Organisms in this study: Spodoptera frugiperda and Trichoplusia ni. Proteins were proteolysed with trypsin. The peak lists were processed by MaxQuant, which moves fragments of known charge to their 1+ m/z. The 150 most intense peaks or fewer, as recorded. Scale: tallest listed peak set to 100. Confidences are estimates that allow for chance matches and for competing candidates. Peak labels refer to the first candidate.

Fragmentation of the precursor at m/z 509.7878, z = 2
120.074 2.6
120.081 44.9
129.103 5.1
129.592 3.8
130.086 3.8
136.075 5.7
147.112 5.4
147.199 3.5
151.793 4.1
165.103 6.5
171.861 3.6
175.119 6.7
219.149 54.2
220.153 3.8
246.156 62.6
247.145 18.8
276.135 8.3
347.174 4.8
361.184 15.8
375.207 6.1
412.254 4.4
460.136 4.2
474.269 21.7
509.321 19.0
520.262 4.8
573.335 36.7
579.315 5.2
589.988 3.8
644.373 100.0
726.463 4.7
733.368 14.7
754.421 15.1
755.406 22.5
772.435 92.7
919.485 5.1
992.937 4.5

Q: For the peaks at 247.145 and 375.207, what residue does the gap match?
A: The two peaks differ by 128.062; this matches glutamine (Q), residue mass 128.059.

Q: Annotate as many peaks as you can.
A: y6 = 644.373, y7 = 772.435, y2 = 246.156, a2 = 219.149, Imm-F = 120.081, y5 = 573.335, b7-H2O = 755.406, y4 = 474.269, b2 = 247.145, y3 = 361.184, y7-H2O = 754.421, int(FQ) = 276.135, y1 = 175.119, b3 = 375.207, int(FQA) = 347.174, int(QAVI) = 412.254, a2 iso1 = 220.153

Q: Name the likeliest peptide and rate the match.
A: VFQAVIDAR
Assignment confidence: very high, 99%